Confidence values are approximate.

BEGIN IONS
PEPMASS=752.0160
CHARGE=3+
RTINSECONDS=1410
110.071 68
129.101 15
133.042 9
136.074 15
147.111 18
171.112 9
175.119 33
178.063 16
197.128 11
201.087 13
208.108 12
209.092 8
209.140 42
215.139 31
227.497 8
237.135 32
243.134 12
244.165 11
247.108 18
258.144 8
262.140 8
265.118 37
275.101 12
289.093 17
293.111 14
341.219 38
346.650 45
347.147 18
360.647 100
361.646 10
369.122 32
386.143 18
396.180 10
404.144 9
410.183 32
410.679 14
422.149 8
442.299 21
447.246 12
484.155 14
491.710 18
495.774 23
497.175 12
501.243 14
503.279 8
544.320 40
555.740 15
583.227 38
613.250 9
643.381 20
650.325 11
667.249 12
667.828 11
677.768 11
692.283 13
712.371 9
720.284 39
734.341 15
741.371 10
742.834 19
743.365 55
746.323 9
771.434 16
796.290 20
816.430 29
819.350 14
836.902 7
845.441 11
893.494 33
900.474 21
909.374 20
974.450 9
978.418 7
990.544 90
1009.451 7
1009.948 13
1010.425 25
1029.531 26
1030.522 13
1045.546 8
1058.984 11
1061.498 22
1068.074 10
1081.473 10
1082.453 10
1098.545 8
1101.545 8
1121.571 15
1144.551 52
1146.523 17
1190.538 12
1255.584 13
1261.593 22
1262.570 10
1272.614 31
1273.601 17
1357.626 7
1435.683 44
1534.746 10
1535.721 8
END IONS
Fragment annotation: b6^2 360.647, H immonium 110.071, y10 1144.551, y12 1435.683, a2 209.140, y5 544.320, b6 720.284, b5 583.227, y1 175.119, b2 237.135, b7^2 410.183, y11 1272.614, y9 1029.531, y8 900.474, y6 643.381, b8^2 491.710, y7 771.434, Y immonium 136.074, b9^2 555.740, b7 819.350, int. DC[Carbamidomethyl]AH 484.155, y17^2+i 1009.948, y11-NH3 1255.584, y18^2 1058.984, b11^2 677.768, y13 1534.746, b10^2 613.250, C(cam) immonium 133.042, y17^2 1009.451
Match: HVDC[Carbamidomethyl]AHVYQN[Deamidated]EEQVGQAIR
Assignment confidence: confident, 99%
Modifications: carbamidomethylation on C4 and deamidation on N10; Calculated monoisotopic mass: 2253.0233 Da; Mass error: +1.3 ppm; Intensity explained: 40%; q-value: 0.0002; Precursor neutral mass: 2253.026 Da

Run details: Source species: Bos taurus. Experimental condition: strain: Holstein; material: rumen epithelium. Digestion of the proteins employed trypsin. The instrument was Q Exactive HF, and the fragmentation method was HCD.